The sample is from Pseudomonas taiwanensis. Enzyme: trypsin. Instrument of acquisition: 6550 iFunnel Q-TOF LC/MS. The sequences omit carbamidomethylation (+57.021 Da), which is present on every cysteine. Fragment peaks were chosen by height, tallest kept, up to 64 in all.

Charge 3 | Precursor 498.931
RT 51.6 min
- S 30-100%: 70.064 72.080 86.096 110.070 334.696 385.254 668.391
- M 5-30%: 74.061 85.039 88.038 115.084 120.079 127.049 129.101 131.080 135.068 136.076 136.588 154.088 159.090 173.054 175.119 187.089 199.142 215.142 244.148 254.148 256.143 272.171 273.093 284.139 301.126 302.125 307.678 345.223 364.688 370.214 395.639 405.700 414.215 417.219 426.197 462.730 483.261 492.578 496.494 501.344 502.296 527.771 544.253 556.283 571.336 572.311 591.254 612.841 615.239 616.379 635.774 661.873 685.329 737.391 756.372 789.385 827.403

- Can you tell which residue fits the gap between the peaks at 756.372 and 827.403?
  Peak-to-peak difference 71.031; matches alanine (A), residue mass 71.037.

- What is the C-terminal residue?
  R, arginine.

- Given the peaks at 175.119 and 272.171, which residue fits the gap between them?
  The spacing of 97.052 matches proline (P), whose residue mass is 97.053.

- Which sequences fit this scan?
    DGVYHLAAPWLPR (99%)

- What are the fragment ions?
  m/z 70.064: immonium P
m/z 72.080: immonium V
m/z 86.096: immonium L/I
m/z 88.038: a1
m/z 110.070: immonium H
m/z 136.076: immonium Y
m/z 136.588: y2²⁺
m/z 159.090: immonium W
m/z 173.054: b2
m/z 175.119: y1
m/z 256.143: internal PW-CO
m/z 272.171: y2
m/z 284.139: internal PW
m/z 301.126: internal YH
m/z 334.696: y5²⁺
m/z 370.214: y6²⁺
m/z 385.254: y3
m/z 414.215: internal YHL
m/z 462.730: b9²⁺
m/z 571.336: y4
m/z 661.873: y11²⁺
m/z 668.391: y5
m/z 685.329: b6
m/z 756.372: b7
m/z 827.403: b8

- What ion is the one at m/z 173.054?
  m/z 173.054 corresponds to b2, i.e. the first 2 residues (DG), charge 1+.

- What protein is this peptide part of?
  A-factor biosynthesis hotdog domain-containing protein (HU747_04165, A0ABR6V3J8), residues 97 to 109.

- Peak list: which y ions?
  y1, y2, y3, y4, y5, y6 and y11.

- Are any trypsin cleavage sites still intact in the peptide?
  Zero.